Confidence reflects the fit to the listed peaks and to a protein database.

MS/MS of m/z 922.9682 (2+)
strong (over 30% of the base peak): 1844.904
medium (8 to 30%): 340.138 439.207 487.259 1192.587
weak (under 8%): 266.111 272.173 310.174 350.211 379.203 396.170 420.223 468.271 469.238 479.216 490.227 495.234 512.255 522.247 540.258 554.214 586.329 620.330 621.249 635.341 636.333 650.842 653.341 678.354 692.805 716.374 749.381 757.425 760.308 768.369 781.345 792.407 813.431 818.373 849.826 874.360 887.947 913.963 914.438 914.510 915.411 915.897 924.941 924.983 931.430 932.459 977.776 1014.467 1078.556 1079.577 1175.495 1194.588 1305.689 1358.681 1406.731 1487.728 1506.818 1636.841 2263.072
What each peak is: 487.259 is y5, 586.329 is y6 +V, 914.510 is y9 +TVQ, 1192.587 is y11 +DY, 1305.689 is y12 +L, 1406.731 is y13 +T, 1636.841 is y15 +MV, 340.138 is b3 +AHM, 439.207 is b4 +V, 540.258 is b5 +T, 653.341 is b6 +L, 768.369 is b7 +D, 931.430 is b8 +Y, 1358.681 is b12, 522.247 is b5-18, 635.341 is b6-18, 1014.467 is b9-18, 913.963 is precursor-18^2+, 479.216 is int. DYTV
Peptide: AHMVTLDYTVQVPGTGR (0.99)
Formula: C80H129N23O25S
Calculated monoisotopic mass: 1843.9251 Da
Error: -1.7 ppm
Intensity explained: 32%
From protein: Glycine N-methyltransferase (Gnmt, Q9QXF8)
Position in protein: 214-230
Species: Mus musculus
Measured neutral mass: 1843.922 Da
Residues whose order the peaks leave open: A1-H2, T9-Q11, P13-R17

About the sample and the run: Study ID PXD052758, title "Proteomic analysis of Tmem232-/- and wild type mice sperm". The sample is from Mus musculus. Recorded for this sample: material: sperm from caudal epididymis; time: 8 weeks old; multiplexed genotypes: Tmem232 knockout and wild type. Digested with trypsin. Data acquired on timsTOF Pro. Processing: isotope clusters collapsed and converted to charge 1; other peaks left as measured.